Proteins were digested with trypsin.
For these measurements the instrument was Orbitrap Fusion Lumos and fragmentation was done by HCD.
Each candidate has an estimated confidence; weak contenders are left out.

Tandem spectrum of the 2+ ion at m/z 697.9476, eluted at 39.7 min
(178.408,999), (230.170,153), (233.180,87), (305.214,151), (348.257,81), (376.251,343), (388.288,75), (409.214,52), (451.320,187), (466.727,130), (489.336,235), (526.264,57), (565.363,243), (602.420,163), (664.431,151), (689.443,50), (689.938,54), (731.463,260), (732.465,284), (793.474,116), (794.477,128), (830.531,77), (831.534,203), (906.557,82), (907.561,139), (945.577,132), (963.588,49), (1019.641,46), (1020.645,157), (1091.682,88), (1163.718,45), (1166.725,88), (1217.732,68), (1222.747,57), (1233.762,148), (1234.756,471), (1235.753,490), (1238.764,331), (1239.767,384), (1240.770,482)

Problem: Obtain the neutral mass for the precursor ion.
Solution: 1393.881 Da [(m/z − 1.00728) × 2].

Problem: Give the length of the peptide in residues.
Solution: A total of 7 residues.

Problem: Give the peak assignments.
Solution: y1 +K[TMTpro] (451.32); y2 +N (565.36); y3 +V (664.43); y4 +E (793.47); y5 +L (906.56); y6 +L (1019.64); b1 +[TMTpro]-A (376.25); b2 +L (489.34); b3 +L (602.42); b4 +E (731.46); b5 +V (830.53); a1 (348.26); whole tag (305.21)

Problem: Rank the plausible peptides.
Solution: [TMTpro]-ALLEVNK[TMTpro] (99%)

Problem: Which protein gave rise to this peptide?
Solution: Mesothelin (MSLN, Q13421), residues 397 to 403.